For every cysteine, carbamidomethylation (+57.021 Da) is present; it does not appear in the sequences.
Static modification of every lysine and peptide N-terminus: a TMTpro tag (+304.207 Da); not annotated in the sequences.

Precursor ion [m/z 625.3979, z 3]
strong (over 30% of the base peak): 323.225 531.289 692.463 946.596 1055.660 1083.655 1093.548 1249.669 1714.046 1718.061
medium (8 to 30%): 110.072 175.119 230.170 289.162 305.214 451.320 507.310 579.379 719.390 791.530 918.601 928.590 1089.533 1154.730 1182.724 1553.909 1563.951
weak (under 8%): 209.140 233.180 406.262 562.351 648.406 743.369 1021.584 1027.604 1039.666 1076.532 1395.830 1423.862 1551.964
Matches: {"QKM(ox)AVLQK": "95%"}
Modifications: oxidation on M3
Formula: C65[13C]21H151N15[15N]6O21S
Monoisotopic mass: 1873.1641 Da
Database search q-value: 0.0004
Taxon: Python bivittatus
Precursor neutral mass: 1873.172 Da
Residues the ladder does not order: Q1-A4
Labelled peaks: cleaved tag at 305.214 | y(1) at 451.320 | y(2)-NH3 at 562.351 | y(2) at 579.379 | b(6)²⁺ at 648.406 | y(3) at 692.463 | y(4) at 791.530 | a(4) at 1055.660 | b(4) at 1083.655 | a(5) at 1154.730 | b(5) at 1182.724 | b(7) at 1423.862

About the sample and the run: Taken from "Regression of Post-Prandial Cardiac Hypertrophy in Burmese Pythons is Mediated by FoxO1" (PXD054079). Organism of origin: Python bivittatus. The sample: material: heart ventricle tissue; mixed: pooled feeding timepoints (TMT multiplex). The digest was prepared with trypsin. Source instrument: Q Exactive HF-X. Fragments with a clear isotope pattern were recalculated as singly charged ions.